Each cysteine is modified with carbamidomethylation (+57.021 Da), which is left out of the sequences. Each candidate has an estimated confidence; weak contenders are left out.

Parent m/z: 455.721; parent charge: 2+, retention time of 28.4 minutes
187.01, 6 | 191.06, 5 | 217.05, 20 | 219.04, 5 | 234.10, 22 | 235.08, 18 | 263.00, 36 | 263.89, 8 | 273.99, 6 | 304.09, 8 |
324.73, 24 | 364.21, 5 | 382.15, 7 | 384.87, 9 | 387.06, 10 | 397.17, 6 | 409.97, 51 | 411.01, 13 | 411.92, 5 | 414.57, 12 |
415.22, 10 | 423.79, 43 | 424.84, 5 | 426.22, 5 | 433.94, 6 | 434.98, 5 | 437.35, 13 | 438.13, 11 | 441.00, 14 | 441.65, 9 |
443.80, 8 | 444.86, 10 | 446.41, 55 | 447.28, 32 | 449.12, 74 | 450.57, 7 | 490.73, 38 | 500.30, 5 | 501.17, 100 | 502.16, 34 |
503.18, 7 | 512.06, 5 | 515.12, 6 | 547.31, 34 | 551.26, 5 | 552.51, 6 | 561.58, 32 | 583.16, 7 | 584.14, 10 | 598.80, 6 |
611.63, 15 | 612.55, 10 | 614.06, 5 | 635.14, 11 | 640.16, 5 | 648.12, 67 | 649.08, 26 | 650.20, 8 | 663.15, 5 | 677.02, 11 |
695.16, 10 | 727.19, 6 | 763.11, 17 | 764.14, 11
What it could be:
1) FDM(ox)PGLSK, probability 0.95
Calculated monoisotopic mass: 909.4266 Da
Share of listed intensity explained: 45%
Observed mass: 909.427 Da
Assignments:
187.01, 6 (?) | 191.06, 5 (?) | 217.05, 20 (y2-NH3) | 219.04, 5 (?) | 234.10, 22 (y2) | 235.08, 18 (?) | 263.00, 36 (b2) | 263.89, 8 (?) | 273.99, 6 (?) | 304.09, 8 (?) |
324.73, 24 (y6 2+) | 364.21, 5 (?) | 382.15, 7 (?) | 384.87, 9 (?) | 387.06, 10 (y4-NH3) | 397.17, 6 (?) | 409.97, 51 (b3) | 411.01, 13 (b3 isotope) | 411.92, 5 (?) | 414.57, 12 (?) |
415.22, 10 (?) | 423.79, 43 (?) | 424.84, 5 (?) | 426.22, 5 (?) | 433.94, 6 (?) | 434.98, 5 (?) | 437.35, 13 (?) | 438.13, 11 (?) | 441.00, 14 (?) | 441.65, 9 (?) |
443.80, 8 (?) | 444.86, 10 (?) | 446.41, 55 (prec-H2O 2+) | 447.28, 32 (?) | 449.12, 74 (?) | 450.57, 7 (?) | 490.73, 38 (?) | 500.30, 5 (?) | 501.17, 100 (y5) | 502.16, 34 (y5 isotope) |
503.18, 7 (?) | 512.06, 5 (?) | 515.12, 6 (?) | 547.31, 34 (?) | 551.26, 5 (?) | 552.51, 6 (?) | 561.58, 32 (?) | 583.16, 7 (?) | 584.14, 10 (?) | 598.80, 6 (?) |
611.63, 15 (?) | 612.55, 10 (?) | 614.06, 5 (?) | 635.14, 11 (?) | 640.16, 5 (?) | 648.12, 67 (y6) | 649.08, 26 (y6 isotope) | 650.20, 8 (?) | 663.15, 5 (?) | 677.02, 11 (b6) |
695.16, 10 (?) | 727.19, 6 (?) | 763.11, 17 (y7) | 764.14, 11 (?)

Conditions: Protease used: trypsin. Dissociation method: CID. Fragment tolerance: 0.5 m/z.